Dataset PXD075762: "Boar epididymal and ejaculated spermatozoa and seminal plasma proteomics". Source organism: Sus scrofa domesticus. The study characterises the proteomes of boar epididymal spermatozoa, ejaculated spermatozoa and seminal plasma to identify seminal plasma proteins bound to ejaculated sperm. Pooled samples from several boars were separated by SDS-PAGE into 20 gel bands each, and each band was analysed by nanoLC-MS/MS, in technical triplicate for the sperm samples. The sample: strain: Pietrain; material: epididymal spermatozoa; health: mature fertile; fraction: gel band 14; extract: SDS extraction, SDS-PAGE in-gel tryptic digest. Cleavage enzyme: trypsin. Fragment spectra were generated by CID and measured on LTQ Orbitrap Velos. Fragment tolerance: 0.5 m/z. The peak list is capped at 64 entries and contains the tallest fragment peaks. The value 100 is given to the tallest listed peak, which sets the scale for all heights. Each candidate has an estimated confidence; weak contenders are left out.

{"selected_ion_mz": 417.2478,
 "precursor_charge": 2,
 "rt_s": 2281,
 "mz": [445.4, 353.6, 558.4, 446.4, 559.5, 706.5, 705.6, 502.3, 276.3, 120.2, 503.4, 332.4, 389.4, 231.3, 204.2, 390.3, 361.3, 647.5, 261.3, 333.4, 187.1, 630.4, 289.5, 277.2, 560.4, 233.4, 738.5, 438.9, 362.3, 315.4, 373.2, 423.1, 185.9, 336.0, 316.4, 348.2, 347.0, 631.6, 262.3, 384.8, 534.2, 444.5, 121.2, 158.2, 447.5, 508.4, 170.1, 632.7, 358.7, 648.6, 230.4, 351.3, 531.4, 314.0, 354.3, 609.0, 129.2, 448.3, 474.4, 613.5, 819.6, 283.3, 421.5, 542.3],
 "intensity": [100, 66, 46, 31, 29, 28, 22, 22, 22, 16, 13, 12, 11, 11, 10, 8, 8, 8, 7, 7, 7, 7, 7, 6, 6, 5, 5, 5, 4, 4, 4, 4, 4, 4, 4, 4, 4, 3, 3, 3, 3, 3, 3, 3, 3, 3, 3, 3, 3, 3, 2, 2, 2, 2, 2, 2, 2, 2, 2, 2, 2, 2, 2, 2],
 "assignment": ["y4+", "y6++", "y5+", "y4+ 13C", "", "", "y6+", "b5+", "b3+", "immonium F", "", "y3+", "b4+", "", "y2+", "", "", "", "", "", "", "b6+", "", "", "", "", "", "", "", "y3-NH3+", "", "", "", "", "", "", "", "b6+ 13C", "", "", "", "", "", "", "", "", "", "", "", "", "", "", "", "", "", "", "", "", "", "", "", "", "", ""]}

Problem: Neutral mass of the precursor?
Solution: 832.481 Da, from (m/z − 1.00728) × 2.

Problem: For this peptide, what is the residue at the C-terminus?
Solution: It is lysine (K).

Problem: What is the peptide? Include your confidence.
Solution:
- GAFILQGK (prob. 0.99)

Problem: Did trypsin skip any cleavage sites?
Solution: Zero missed sites.

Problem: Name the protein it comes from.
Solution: IZUMO family member 3 (IZUMO3, F1SP77), residues 167 to 174.